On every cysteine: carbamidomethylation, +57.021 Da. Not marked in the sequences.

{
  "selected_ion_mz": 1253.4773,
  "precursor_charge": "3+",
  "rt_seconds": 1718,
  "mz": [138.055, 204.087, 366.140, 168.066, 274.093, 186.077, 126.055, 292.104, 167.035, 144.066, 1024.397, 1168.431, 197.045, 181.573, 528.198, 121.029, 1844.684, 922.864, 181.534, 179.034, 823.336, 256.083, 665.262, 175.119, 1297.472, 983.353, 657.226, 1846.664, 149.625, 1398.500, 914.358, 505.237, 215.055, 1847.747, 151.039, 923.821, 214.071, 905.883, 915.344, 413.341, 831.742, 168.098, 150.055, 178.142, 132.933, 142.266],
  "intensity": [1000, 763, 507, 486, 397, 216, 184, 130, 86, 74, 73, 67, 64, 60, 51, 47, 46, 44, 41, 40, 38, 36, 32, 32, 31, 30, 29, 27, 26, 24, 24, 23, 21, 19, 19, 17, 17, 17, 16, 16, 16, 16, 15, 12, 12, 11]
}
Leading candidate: FAN(+1913.68)NTEGQCGTCTNDR [very likely, 90%]
Modified residues: an N-glycan of composition HexNAc4Hex5NeuAc1 on N3 | Formula: C143H228N30O83S2 | Intensity explained: 81% | Protein: Mucin-5AC (MUC5AC, P98088) | Location: 5055-5070 | Species: Homo sapiens | Neutral mass: 3757.410 Da
Marked peaks:
ox HexNAc fragment	138.055
ox HexNAc	204.087
ox HexHexNAc	366.140
ox HexNAc-2H2O	168.066
ox NeuAc-H2O	274.093
ox HexNAc-H2O	186.077
ox NeuAc	292.104
ox HexNAc fragment	144.066
Y1^2	1024.397
y10	1168.431
ox Hex2HexNAc	528.198
Y0^2	922.864
y7	823.336
y5	665.262
y1	175.119
y11	1297.472
y8	983.353
ox HexHexNAcNeuAc	657.226
y4	505.237

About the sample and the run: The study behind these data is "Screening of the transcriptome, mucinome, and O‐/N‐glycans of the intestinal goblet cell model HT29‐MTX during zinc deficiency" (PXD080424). The sample comes from Homo sapiens. Proteolysis: trypsin. Acquired on Orbitrap Eclipse with HCD.